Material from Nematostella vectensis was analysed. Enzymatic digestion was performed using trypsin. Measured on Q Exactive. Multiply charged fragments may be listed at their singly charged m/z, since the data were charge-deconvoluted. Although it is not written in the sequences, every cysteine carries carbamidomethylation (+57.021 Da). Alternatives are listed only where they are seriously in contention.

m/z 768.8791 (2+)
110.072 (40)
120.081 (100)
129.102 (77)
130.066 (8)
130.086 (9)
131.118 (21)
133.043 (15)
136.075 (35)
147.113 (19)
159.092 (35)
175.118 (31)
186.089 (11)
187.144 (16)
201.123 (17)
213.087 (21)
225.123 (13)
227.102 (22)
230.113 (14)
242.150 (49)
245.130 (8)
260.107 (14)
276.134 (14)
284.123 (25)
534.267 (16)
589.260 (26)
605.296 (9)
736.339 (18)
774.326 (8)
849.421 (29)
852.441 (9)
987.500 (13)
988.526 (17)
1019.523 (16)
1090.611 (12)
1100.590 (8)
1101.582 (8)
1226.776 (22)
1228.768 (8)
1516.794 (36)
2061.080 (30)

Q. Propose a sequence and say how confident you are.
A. [Acetyl]-AEFQAVIMAAGSGSR
Probability correct: 0.99
Other candidates: none

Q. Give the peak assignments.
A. 120.081 -> imm. F | 175.118 -> y(1) | 534.267 -> y(6) | 589.260 -> b(5) | 605.296 -> y(7) | 736.339 -> y(8) | 849.421 -> y(9) | 1019.523 -> y(11)